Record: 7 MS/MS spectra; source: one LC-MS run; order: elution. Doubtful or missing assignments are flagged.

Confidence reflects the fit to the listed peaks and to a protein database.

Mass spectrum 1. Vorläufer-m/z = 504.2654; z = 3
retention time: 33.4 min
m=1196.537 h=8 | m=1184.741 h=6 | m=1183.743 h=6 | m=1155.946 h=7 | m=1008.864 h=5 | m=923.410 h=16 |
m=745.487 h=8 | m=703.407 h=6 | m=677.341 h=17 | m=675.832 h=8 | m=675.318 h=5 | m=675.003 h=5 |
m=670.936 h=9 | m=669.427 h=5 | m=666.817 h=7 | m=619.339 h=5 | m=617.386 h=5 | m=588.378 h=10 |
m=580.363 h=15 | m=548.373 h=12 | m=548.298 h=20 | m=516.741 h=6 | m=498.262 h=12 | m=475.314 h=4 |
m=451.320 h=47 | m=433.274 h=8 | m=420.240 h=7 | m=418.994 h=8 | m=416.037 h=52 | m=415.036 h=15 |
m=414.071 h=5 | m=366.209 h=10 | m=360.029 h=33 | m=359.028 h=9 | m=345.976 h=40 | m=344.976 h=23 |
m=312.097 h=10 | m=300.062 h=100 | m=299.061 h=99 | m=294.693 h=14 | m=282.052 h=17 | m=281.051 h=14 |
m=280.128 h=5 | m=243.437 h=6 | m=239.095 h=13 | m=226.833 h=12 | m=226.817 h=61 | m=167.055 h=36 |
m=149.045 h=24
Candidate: [+304.2071]-N[+0.9840]QEMDHK[+304.2071] [probable, 95%] or [+304.2071]-NQ[+0.9840]EMDHK[+304.2071] [outside chance, 5%]
Localization is not certain.
Elemental formula: C51[13C]14H105N13[15N]4O21S; Protein's organism: Bdellovibrio bacteriovorus; Measured neutral mass: 1509.774 Da; Order not shown by the fragments: none
Explained peaks, assuming the first: 294.69 = y2²⁺, 420.24 = b1, 451.32 = y1, 498.26 = precursor-H2O³⁺, 548.30 = b2, 588.38 = y2, 677.34 = b3, 703.41 = y3, 923.41 = b5

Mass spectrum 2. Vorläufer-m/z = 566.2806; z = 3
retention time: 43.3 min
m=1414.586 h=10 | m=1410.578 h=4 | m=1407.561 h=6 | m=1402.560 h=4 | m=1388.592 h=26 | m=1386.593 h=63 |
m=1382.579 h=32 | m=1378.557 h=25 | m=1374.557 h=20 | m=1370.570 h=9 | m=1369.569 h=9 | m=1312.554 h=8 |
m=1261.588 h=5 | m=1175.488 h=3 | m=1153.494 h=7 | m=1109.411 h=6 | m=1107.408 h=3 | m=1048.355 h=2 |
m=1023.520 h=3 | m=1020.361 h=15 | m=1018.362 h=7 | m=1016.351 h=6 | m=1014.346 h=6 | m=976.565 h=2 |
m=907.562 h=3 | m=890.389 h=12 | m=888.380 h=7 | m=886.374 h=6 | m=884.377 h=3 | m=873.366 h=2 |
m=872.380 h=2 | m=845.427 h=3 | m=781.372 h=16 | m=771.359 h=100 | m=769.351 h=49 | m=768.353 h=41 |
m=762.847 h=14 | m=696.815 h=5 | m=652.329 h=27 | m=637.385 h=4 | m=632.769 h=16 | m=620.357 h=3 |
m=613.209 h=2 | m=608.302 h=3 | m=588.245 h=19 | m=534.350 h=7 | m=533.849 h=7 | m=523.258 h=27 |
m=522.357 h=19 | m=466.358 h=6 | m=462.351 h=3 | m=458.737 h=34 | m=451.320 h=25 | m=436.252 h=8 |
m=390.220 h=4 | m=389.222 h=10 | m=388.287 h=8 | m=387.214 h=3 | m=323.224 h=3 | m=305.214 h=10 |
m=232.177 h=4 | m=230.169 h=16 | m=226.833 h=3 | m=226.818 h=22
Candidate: [+304.2071]-MTDEAGEDAK[+304.2071], carrying a sodium ion in place of a proton (+21.982 Da) at an undetermined site [probable, 90%]
Measured neutral mass: 1695.820 Da
Explained peaks: 305.21 = intact tag, 436.25 = b1, 451.32 = y1, 458.74 = y6²⁺, 522.36 = y2, 523.26 = y7²⁺, 620.36 = y3-NH3, 637.39 = y3, 652.33 = b3, 781.37 = b4, 845.43 = y5, 1175.49 = b8, 1261.59 = y9

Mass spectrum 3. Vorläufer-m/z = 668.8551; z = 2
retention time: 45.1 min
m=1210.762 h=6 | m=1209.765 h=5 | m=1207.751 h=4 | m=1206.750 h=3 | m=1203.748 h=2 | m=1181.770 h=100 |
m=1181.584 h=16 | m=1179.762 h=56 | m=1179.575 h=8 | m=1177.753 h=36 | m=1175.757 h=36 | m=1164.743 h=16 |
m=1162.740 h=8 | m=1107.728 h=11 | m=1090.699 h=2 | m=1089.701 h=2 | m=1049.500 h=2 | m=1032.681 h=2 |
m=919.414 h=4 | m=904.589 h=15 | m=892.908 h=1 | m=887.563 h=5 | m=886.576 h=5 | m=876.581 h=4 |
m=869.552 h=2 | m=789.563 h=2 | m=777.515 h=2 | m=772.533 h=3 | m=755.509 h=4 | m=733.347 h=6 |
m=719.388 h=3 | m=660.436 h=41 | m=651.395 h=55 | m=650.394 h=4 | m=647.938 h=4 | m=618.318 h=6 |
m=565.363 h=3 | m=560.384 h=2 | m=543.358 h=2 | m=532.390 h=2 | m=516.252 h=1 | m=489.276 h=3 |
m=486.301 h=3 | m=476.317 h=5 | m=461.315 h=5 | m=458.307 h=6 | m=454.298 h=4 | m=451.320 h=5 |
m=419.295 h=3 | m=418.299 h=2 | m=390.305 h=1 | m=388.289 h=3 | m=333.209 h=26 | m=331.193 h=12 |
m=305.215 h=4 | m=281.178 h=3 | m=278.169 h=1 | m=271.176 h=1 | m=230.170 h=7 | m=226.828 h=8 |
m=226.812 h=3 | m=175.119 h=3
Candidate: [+304.2071]-IADDQ[+0.9840]NSLR [favoured, 80%] or something else [outside chance, 20%]
Measured neutral mass: 1335.696 Da
Explained peaks: 175.12 = y1, 271.18 = y2-NH3, 305.22 = intact tag, 390.31 = a1, 418.30 = b1, 489.28 = y4, 618.32 = y5, 719.39 = b4, 733.35 = y6, 919.41 = y8, 1049.50 = b7

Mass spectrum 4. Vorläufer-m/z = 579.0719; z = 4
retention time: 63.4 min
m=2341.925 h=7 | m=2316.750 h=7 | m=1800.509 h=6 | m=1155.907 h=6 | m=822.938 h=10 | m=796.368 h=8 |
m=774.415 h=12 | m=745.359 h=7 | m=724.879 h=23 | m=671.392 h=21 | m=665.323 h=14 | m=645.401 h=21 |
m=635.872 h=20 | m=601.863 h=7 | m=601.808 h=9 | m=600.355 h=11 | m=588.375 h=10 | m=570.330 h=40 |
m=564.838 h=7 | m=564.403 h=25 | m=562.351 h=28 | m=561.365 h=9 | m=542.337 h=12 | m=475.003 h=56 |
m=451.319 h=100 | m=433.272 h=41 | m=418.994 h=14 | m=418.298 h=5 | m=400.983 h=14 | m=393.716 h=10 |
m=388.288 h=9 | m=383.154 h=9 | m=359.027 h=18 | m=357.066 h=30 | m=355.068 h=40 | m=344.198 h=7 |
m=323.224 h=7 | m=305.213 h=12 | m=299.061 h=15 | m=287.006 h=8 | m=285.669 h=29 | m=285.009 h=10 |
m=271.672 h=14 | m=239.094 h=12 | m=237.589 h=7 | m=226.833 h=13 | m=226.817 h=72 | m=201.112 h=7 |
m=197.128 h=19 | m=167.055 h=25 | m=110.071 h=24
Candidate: [+304.2071]-QHVPVFVTD[-18.0106]EMVGHK[+304.2071] [outside chance, 35%] or [+304.2071]-QHVPVFVT[-18.0106]DEMVGHK[+304.2071] [outside chance, 35%] or [+304.2071]-QHVPVFVTDE[-18.0106]MVGHK[+304.2071] [outside chance, 15%] or something else [outside chance, 15%]
Localization is not certain.
Measured neutral mass: 2312.258 Da
Explained peaks, assuming the first: 110.07 = imm H, 285.67 = b2²⁺, 305.21 = intact tag, 344.20 = PVF internal, 433.27 = b1, 451.32 = y1, 542.34 = a2, 570.33 = b2, 588.38 = y2, 601.81 = y8²⁺, 645.40 = y3, 724.88 = y10²⁺, 774.42 = y11²⁺, 822.94 = y12²⁺

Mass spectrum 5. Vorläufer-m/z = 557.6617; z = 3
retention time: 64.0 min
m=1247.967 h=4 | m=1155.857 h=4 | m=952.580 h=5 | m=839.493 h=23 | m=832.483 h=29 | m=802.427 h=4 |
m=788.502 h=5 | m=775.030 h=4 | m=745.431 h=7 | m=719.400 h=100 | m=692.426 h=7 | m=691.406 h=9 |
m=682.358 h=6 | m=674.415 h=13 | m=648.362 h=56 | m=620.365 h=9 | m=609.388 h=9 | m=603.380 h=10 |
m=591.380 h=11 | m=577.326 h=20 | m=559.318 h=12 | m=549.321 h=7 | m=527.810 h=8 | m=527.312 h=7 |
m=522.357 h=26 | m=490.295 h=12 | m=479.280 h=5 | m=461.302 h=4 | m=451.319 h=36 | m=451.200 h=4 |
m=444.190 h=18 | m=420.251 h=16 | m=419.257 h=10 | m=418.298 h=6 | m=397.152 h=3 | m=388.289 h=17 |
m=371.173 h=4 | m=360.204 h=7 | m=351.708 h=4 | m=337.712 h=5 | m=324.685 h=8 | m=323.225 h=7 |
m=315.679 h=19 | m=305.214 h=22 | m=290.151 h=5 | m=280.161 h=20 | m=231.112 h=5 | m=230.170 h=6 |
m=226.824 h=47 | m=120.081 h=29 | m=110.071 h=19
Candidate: [+304.2071]-NASAALFT[-18.0106]SAK[+304.2071] [favoured, 80%] or [+304.2071]-NASAALFTS[-18.0106]AK[+304.2071] [outside chance, 10%]
Localization is not certain.
Protein's organism: Bdellovibrio bacteriovorus; Measured neutral mass: 1669.963 Da
Explained peaks, assuming the first: 120.08 = imm F, 231.11 = FT[-18.0106] internal, 305.21 = intact tag, 337.71 = y4-H2O²⁺, 419.26 = b1, 420.25 = y5²⁺, 451.32 = y1, 490.30 = b2, 522.36 = y2, 559.32 = b3-H2O, 577.33 = b3, 591.38 = y3-H2O, 609.39 = y3, 620.37 = a4, 648.36 = b4, 674.42 = y4-H2O, 691.41 = a5, 692.43 = y4, 719.40 = b5, 832.48 = b6, 839.49 = y5, 952.58 = y6

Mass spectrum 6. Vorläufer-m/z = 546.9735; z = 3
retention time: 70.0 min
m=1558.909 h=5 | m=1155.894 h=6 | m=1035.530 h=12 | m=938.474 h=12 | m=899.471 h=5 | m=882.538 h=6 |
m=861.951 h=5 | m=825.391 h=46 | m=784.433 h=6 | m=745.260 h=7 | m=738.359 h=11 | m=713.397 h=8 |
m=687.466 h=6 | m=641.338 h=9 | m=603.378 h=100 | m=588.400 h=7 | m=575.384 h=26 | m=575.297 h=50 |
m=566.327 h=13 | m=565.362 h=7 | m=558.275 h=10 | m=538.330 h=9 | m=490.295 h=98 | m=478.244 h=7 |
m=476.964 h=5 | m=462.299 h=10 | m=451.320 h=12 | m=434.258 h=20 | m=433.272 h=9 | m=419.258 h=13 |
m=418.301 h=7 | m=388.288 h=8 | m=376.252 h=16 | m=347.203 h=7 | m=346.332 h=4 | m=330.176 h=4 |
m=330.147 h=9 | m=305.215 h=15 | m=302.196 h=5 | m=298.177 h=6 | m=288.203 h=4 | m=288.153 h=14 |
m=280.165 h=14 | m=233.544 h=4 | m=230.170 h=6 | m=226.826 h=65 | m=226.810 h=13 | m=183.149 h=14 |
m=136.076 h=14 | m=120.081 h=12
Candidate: [+304.2071]-ANLPLSYPMTAR isolated at M+1 [secure, 99%]
Elemental formula: C67[13C]7H121N17[15N]2O20S; Measured neutral mass: 1637.899 Da (M+1 peak); Order not shown by the fragments: T10-R12
Explained peaks: 136.08 = imm Y, 280.17 = PLS-H2O internal, 288.15 = y5²⁺, 298.18 = PLS internal, 305.22 = intact tag, 330.15 = PMT internal, 330.18 = y3-NH3, 347.20 = y3, 376.25 = b1, 462.30 = a2, 478.24 = y4, 490.30 = b2, 558.28 = y5-NH3, 575.30 = y5, 575.38 = a3, 603.38 = b3, 738.36 = y6, 825.39 = y7, 882.54 = b6-H2O, 938.47 = y8, 1035.53 = y9

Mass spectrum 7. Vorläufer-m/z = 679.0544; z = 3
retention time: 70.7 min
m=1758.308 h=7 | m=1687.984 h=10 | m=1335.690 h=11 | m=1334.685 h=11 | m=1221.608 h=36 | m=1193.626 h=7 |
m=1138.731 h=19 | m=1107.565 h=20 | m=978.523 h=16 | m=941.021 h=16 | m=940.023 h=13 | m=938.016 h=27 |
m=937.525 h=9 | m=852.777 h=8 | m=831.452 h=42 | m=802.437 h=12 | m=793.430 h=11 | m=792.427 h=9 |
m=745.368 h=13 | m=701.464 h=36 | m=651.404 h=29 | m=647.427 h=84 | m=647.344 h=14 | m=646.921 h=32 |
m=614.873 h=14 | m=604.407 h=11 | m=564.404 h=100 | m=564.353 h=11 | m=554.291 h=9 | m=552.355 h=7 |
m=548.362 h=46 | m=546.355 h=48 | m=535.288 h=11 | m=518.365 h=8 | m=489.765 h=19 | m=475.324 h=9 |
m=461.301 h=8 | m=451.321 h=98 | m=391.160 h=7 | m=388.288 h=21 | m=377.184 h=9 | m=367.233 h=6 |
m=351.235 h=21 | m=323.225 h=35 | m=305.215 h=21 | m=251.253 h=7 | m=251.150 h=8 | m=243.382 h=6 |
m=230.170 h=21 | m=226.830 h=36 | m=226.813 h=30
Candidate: [+304.2071]-QISTN[-17.0265]FENIHLK[+304.2071] [favoured, 70%] or something else [outside chance, 30%]
Measured neutral mass: 2034.141 Da
Explained peaks: 305.22 = intact tag, 351.24 = y3²⁺, 391.16 = FEN internal, 451.32 = y1, 518.37 = a2, 546.36 = b2, 564.40 = y2, 701.46 = y3, 793.43 = y11-NH3²⁺, 831.45 = b5, 978.52 = b6, 1107.57 = b7, 1221.61 = b8, 1334.69 = b9, 1335.69 = b9 M+1

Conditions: The proteins had been digested by trypsin. Instrument | Orbitrap Fusion Lumos.